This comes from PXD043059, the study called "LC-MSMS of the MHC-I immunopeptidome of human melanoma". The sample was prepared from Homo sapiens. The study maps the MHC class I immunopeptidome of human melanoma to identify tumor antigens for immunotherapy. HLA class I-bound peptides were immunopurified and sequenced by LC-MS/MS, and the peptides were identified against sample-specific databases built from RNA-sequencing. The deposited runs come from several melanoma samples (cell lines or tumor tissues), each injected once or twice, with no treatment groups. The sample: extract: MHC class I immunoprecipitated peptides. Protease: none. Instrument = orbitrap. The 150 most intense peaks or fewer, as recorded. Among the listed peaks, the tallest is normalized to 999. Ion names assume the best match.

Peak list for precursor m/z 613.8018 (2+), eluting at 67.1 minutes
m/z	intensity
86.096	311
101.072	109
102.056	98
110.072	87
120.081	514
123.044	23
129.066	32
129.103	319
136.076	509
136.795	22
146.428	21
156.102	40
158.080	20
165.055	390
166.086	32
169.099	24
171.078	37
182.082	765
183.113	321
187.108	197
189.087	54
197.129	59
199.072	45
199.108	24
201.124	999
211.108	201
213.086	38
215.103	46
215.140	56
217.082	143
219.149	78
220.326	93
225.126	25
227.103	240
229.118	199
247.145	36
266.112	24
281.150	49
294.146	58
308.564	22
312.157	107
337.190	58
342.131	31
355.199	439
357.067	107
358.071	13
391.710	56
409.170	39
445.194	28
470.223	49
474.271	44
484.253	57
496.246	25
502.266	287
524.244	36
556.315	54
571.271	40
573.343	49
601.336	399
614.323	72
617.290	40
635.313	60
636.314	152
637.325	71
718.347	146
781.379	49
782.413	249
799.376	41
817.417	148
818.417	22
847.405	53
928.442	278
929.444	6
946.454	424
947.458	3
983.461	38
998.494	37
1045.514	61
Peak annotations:
mz,ion
182.082,y1
281.150,y2
556.315,y4
782.413,y6
391.710,y6++
998.494,y8
229.118,b2
445.194,b4
799.376,b7
946.454,b8
1045.514,b9
211.108,b2-H2O
312.157,b3-H2O
524.244,b5-H2O
781.379,b7-H2O
928.442,b8-H2O
102.056,a1
201.124,a2
189.087,internal-TD-CO
199.072,internal-TD-H2O
199.108,internal-PE-CO
213.086,internal-DP
217.082,internal-TD
219.149,internal-FV-CO
227.103,internal-PE
247.145,internal-FV
337.190,internal-PEK-H2O
342.131,internal-DPE
355.199,internal-PEK
470.223,internal-DPEK
502.266,internal-PEKF
601.336,internal-PEKFV
120.081,Imm-F
136.076,Imm-Y
929.444,b8-H2O iso1
947.458,b8 iso1
Candidate sequences:
- EVTDPEKFVY: very high, 99%
Modified residues: none
Elemental formula: C57H83N11O19
Calculated monoisotopic mass: 1225.5867 Da
Explained intensity: 65%
Protein match: Probable tRNA (uracil-O(2)-)-methyltransferase (TRMT44, Q8IYL2)
Protein positions: 322-331
Order taken from the database: E1-V2, T3-D4, P5-E6